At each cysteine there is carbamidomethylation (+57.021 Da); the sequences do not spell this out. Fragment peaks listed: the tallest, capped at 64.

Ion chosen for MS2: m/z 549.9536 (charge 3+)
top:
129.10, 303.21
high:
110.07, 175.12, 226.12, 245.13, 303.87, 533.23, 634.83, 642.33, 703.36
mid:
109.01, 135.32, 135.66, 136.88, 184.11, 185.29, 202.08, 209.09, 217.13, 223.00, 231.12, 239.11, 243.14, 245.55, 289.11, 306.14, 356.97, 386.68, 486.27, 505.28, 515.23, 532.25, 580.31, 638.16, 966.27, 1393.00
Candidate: NKHTFLQHHSDKR (firm, 99%)
PTMs: none | Elemental formula: C71H110N26O20 | Calculated monoisotopic mass: 1646.8390 Da | Precursor mass error: +0.0 ppm | Share of listed intensity explained: 43% | Bonds covered: 6 of 12 | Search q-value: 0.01 | Source protein: Platelet-derived growth factor receptor beta (PDGFRB, P09619) | Position in protein: 696-708 | Organism: Homo sapiens | Order not fixed by the main ion series: N1-K2, T4-H8, S10-D11
Peak identities:
y1 +R 175.12
y2 +K 303.21
y4 +SD 505.28
y5 +H 642.33
y10(2+) 634.83
y11(2+) +H 703.36
b2 +NK 243.14
b2-NH3 226.12
internal HT 239.11
Imm-H 110.07

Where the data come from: Source organism: Homo sapiens. Experimental condition: material: right atrium biopsy; clinical group: mitral valve regurgitation; fraction: 1. Protease: trypsin. Fragmentation by HCD; spectra measured on Q Exactive.